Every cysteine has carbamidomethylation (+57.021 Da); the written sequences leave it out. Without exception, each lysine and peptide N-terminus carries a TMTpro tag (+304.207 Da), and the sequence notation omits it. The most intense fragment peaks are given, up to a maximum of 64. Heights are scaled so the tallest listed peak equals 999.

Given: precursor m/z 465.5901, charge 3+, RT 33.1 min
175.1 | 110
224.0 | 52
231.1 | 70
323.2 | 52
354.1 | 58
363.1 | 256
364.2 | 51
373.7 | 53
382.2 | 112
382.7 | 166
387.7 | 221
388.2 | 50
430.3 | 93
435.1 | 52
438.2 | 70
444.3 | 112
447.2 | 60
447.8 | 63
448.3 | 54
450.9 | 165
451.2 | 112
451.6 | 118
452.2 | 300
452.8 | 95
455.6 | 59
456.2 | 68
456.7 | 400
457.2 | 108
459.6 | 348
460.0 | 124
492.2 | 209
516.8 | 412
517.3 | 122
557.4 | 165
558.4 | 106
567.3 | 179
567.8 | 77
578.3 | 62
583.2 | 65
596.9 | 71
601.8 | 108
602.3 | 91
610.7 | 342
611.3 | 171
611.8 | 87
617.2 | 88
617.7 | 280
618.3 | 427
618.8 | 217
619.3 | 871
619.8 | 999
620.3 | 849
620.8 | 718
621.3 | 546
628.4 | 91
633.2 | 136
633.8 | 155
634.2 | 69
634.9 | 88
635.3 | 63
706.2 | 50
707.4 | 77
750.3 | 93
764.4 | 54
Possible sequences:
  RIAEEETSR 99%
Modifications: only the fixed ones
Explained intensity: 25%
Bonds covered: 7 of 8
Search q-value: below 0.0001
Precursor neutral mass: 1393.748 Da
Ion assignments: y1 175.1, b1++ 231.1, b3++ 323.2, y3 363.1, y3 M+1 364.2, b4++ 387.7, b5++ 452.2, prec-H2O+++ 459.6, y4 492.2, b6++ 516.8, b2-NH3 557.4, b7++ 567.3, b8++ 610.7, b3-NH3 628.4, y6 750.3

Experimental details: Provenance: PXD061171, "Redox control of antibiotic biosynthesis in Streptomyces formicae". This sample is of Streptomyces formicae origin. Sample conditions: material: whole-cell biomass; medium: SFM agar; time: 5 days growth. Digested with trypsin. Mass spectrometer: Orbitrap Eclipse. Fragmentation method: CID. Expect fragment mass errors of up to 0.5 m/z.